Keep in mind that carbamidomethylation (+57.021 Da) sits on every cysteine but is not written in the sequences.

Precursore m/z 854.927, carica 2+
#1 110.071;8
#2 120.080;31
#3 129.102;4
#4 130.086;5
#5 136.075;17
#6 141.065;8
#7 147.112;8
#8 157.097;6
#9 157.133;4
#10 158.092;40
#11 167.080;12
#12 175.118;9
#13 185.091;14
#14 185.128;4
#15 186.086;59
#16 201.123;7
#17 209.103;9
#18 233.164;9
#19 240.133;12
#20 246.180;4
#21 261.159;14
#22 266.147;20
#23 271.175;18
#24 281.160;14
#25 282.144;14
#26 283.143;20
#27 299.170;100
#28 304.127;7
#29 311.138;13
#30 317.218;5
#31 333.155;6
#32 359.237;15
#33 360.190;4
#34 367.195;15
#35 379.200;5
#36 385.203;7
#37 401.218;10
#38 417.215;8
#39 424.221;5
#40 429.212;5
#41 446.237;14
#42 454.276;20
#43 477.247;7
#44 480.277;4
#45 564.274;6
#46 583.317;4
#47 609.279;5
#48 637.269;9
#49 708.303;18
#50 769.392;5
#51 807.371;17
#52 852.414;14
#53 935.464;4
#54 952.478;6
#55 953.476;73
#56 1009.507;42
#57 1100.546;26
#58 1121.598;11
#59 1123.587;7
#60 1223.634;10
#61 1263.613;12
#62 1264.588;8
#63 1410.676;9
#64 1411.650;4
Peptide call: NALFYFPSWEHAVK
Confidence in the match: almost certain, 99%
Other candidates: -
Calculated mass: 1707.8409 Da
Backbone bonds with an ion: 11 of 13
Stretches of unproven order: N1-A2, P7-S8
Peak identities:
| m/z | ion |
|---|---|
| 147.11 | y1 +K |
| 246.18 | y2 +V |
| 317.22 | y3 +A |
| 454.28 | y4 +H |
| 583.32 | y5 +E |
| 769.39 | y6 +W |
| 953.48 | y8 +PS |
| 477.25 | y8(2+) |
| 1100.55 | y9 +F |
| 1263.61 | y10 +Y |
| 1410.68 | y11 +F |
| 186.09 | b2 +NA |
| 299.17 | b3 +L |
| 446.24 | b4 +F |
| 129.10 | y1-H2O |
| 130.09 | y1-NH3 |
| 935.46 | y8-H2O |
| 281.16 | b3-H2O |
| 282.14 | b3-NH3 |
| 429.21 | b4-NH3 |
| 158.09 | a2 |
| 271.18 | a3 |
| 157.10 | PS-CO internal |
| 157.13 | AL-CO internal |
| 167.08 | PS-H2O internal |
| 185.09 | PS internal |
| 185.13 | AL internal |
| 209.10 | HA internal |
| 233.16 | LF-CO internal |
| 261.16 | LF internal |
| 283.14 | FY-CO internal |
| 311.14 | FY internal |
| 424.22 | LFY internal |
| 637.27 | PSWEH internal |
| 708.30 | PSWEHA internal |
| 110.07 | Imm-H |
| 120.08 | Imm-F |
| 136.08 | Imm-Y |

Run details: Digest: trypsin. The spectra were recorded on Q Exactive. The peak lists were processed by MaxQuant, which moves fragments of known charge to their 1+ m/z.